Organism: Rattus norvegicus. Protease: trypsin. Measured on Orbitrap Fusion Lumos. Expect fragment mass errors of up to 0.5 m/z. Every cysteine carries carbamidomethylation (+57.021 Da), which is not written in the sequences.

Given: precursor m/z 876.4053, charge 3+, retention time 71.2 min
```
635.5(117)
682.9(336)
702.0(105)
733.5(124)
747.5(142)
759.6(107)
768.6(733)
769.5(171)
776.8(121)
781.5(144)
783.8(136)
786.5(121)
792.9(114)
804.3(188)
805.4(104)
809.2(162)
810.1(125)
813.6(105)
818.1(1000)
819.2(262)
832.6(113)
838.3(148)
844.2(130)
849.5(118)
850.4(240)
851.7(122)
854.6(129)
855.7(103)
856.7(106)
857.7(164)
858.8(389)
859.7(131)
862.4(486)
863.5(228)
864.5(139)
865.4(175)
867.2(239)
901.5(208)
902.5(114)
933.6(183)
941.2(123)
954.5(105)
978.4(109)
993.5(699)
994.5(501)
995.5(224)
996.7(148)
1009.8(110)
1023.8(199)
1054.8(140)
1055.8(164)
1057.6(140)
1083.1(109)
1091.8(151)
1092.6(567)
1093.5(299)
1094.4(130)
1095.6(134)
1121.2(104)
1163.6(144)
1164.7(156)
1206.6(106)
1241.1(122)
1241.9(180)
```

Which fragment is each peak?
- 747.5: y7
- 862.4: y8
- 993.5: y9
- 1092.6: y10
- 1163.6: y11
- 781.5: b6
- 1095.6: b9
- 768.6: b13^2+
- 818.1: b14^2+
- 941.2: b16^2+
- 1091.8: b19^2+
- 1241.1: b22^2+
- 863.5: y8 M+1
- 994.5: y9 M+1
- 1093.5: y10 M+1

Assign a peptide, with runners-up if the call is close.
{"DVKQFYDQALQQAVMDDDANNAK": "99%"}

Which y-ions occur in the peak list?
y7, y8, y9, y10 and y11.

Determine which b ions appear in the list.
b6, b9, b13, b14, b16, b19 and b22.

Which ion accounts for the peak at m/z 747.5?
You are looking at y7 at m/z 747.5, which corresponds to the last 7 residues (DDANNAK), charge 1+.

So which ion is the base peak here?
What appears at m/z 818.1 is b14^2+, namely the first 14 residues (DVKQFYDQALQQAV), charge 2+.